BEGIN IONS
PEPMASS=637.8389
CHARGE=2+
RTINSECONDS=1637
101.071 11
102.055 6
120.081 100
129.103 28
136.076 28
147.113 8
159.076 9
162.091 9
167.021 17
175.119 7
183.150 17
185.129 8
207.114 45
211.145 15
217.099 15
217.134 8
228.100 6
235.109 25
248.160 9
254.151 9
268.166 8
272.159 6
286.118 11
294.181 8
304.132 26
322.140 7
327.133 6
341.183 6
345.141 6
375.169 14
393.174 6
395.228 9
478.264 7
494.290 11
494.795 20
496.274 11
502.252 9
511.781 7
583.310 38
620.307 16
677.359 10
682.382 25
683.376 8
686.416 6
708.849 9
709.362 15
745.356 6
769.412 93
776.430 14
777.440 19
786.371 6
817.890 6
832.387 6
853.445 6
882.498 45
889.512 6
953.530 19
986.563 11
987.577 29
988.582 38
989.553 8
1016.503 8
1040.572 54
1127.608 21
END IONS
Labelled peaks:
| m/z | ion |
|---|---|
| 147.113 | y_1 +K |
| 248.160 | y_2 +T |
| 395.228 | y_3 +F |
| 496.274 | y_4 +T |
| 583.310 | y_5 +S |
| 682.382 | y_6 +V |
| 769.412 | y_7 +S |
| 882.498 | y_8 +L |
| 953.530 | y_9 +A |
| 1040.572 | y_10 +S |
| 1127.608 | y_11 +S |
| 235.109 | b_2 +FS |
| 322.140 | b_3 +S |
| 393.174 | b_4 +A |
| 129.103 | y_1-18 |
| 478.264 | y_4-18 |
| 511.781 | y_10-18(2+) |
| 217.099 | b_2-18 |
| 304.132 | b_3-18 |
| 375.169 | b_4-18 |
| 207.114 | a_2 |
| 159.076 | internal SA |
| 185.129 | internal AL |
| 254.151 | internal SAL-18 |
| 272.159 | internal SAL |
| 120.081 | immonium F |
Top candidate: FSSALSVSTFTK
Est. probability: 99%
Alternative assignments: none found
Modified residues: none | Elemental formula: C58H91N13O19 | Precursor mass error: +6.1 ppm | Bonds covered: 11 of 11 | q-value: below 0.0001 | Protein match: Histidinol dehydrogenase (hisD, A0A4P6HKZ9) | Neutral mass: 1273.663 Da | Order not shown by the fragments: none

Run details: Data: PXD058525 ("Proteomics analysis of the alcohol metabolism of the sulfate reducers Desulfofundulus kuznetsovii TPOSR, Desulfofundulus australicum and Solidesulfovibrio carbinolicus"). Recorded for this sample: material: cells; genotype: wild type; treatment: electron donor: ethanol; dose: 20 mM; medium: sulfate basal medium with cobalt and vitamin B12; time: mid-exponential phase. Proteins were subjected to digestion with trypsin. Measured on Orbitrap Exploris 480 (HCD).